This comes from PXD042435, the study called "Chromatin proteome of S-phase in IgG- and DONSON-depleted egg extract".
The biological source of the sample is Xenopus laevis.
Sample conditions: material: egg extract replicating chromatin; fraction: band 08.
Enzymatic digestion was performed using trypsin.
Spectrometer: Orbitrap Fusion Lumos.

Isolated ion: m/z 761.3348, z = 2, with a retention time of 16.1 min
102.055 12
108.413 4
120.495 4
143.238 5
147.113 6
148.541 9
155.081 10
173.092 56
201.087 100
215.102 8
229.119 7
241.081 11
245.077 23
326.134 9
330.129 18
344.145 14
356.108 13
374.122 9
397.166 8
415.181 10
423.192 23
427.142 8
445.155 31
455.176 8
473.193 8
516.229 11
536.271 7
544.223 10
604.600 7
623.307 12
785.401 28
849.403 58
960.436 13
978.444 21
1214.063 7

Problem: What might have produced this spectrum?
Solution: AEEDVEPESIM[Oxidation]EK
Posterior probability: 99%

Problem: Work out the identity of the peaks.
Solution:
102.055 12 imm(E)
108.413 4 unknown
120.495 4 unknown
143.238 5 unknown
147.113 6 y1
148.541 9 unknown
155.081 10 unknown
173.092 56 a2
201.087 100 b2
215.102 8 internal DV
229.119 7 internal VE
241.081 11 unknown
245.077 23 internal ED
326.134 9 internal EDV-H2O
330.129 18 b3
344.145 14 internal EDV
356.108 13 internal EED-H2O
374.122 9 internal EED
397.166 8 unknown
415.181 10 unknown
423.192 23 y3
427.142 8 b4-H2O
445.155 31 b4
455.176 8 unknown
473.193 8 unknown
516.229 11 a5
536.271 7 y4
544.223 10 b5
604.600 7 unknown
623.307 12 y5
785.401 28 y7-CH4SO
849.403 58 y7
960.436 13 y8-H2O
978.444 21 y8
1214.063 7 unknown

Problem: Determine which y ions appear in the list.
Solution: y1, y3, y4, y5, y7 and y8.

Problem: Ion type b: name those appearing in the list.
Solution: b2, b3, b4 and b5.

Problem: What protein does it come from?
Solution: Drebrin-like protein A (dbnl-a, Q7ZXQ9), residues 119 to 131 (shared; other genes: 4).

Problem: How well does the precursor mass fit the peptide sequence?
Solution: Calculation gives m/z 761.3349, hence an error of -0.1 ppm.